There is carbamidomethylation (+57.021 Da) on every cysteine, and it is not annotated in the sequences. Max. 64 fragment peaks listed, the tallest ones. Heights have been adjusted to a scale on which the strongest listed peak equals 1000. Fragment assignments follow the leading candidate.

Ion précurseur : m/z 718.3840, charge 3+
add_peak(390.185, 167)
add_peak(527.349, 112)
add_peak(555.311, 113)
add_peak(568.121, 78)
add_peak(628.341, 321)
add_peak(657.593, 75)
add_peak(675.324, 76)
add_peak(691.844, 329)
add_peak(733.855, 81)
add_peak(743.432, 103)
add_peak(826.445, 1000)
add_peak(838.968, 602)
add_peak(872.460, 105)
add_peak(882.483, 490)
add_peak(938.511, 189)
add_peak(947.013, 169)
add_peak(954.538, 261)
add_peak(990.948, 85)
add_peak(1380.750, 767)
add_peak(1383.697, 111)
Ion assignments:
628.341	y5
826.445	y7 +PT
954.538	y8 +K
1380.750	y12
838.968	y15++ +PAK
882.483	y16++ +S
555.311	int(PLTDK)
Candidates:
1. NFQSPAKPLTDKPTPELNR (0.90)
PTMs: none | Formula: C95H153N27O30 | Monoisotopic mass: 2152.1277 Da | Mass error: +1.2 ppm | Intensity explained: 68% | From protein: LIM domain-containing protein WLIM2a (WLIN2A, O04193) | Taxon: Arabidopsis thaliana | Precursor neutral mass: 2152.130 Da | Order taken from the database: N1-Q3, P5-K7, P8-D11, P13-T14, P15-R19

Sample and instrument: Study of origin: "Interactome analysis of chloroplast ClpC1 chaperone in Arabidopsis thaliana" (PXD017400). organism=Arabidopsis thaliana. Conditions of this sample: material: rosette leaf, StrepTactin affinity eluate. The proteins underwent trypsin digestion. What were the spectra measured on? Q Exactive.